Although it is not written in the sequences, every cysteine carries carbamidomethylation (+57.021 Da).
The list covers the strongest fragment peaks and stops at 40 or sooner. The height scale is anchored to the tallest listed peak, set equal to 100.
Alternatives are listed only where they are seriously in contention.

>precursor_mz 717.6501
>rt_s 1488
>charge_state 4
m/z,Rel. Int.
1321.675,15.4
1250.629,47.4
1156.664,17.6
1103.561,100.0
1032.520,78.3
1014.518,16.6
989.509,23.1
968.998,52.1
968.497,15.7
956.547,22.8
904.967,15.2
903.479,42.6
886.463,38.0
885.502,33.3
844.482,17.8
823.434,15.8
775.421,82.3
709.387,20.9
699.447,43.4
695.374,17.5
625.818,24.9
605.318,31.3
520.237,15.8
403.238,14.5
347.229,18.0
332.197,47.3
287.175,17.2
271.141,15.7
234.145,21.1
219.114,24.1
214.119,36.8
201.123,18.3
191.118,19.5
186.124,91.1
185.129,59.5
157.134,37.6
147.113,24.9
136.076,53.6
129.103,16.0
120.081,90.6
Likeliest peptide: IALPDNAVVTVYLQDVSLADAPATVIAK
Posterior probability: 0.90
Formula: C130H215N31O41; Theoretical neutral mass: 2866.5692 Da; Mass error: +0.7 ppm; Matched intensity: 25%; Cleavages seen: 7 of 27; Protein match: Lipoprotein-related protein (VC_1064, Q9KT41); Residues: 45-72; Neutral mass: 2866.571 Da
Peak labels:
b2 185.129
Imm-Y 136.076
y7 699.447
a2 157.134
y9 885.502
y1 147.113
y10 956.547
y2-17 201.123
y12 1156.664
b7 695.374
y1-18 129.103
Probably mixed in: LAFAEQGIEELSK, charge 2, m/z 717.88; its peaks: y2 234.145, b3 332.197, y3 347.229, b4 403.238, y5 605.318, y7 775.421, y8 903.479, y9 1032.520, y10 1103.561, y11 1250.629, y12 1321.675

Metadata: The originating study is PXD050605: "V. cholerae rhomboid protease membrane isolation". Source species: Vibrio cholerae O1 biovar El Tor str. N16961. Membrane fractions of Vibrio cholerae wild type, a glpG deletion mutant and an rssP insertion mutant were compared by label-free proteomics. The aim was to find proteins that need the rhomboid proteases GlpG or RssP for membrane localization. Recorded for this sample: strain: N16961; material: membrane fraction; fraction: gel band 10. The proteins had been digested by trypsin. The instrument used was Orbitrap Fusion Lumos.